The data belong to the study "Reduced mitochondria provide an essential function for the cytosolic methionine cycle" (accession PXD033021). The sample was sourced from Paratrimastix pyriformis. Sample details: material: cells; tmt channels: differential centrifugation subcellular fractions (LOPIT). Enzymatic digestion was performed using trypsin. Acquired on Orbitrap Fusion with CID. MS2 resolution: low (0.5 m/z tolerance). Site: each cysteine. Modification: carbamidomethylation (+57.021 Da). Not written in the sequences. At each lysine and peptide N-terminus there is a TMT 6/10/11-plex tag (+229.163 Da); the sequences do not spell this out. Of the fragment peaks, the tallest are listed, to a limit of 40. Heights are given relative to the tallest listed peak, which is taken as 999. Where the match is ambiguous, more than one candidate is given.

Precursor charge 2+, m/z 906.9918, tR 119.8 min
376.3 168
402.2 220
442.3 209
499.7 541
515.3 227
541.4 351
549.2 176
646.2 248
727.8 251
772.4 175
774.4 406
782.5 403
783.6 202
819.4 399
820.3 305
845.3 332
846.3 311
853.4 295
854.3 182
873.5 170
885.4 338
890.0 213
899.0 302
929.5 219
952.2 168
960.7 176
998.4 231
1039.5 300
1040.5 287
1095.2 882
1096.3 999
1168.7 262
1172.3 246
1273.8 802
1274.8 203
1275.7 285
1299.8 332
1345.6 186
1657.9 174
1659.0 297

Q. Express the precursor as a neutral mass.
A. Using (m/z − 1.00728) × 2, the mass is 1811.969 Da.

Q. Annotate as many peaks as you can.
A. 774.4 b5 | 782.5 y4 | 1039.5 y6 | 853.4 y5 | 646.2 b4 | 515.3 b3 | 402.2 b2 | 783.6 y4 iso1 | 854.3 y5 iso1 | 960.7 b6 | 376.3 y1

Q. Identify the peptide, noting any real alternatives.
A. ATIMQWANEYK
Estimated probability: 99%

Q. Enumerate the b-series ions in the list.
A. b2, b3, b4, b5 and b6.

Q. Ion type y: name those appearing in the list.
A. y1, y4, y5 and y6.

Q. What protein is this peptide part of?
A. pyruvate, phosphate dikinase (PAPYR_9710, A0ABQ8UCJ7), residues 571 to 581.

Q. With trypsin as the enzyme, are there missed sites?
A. None.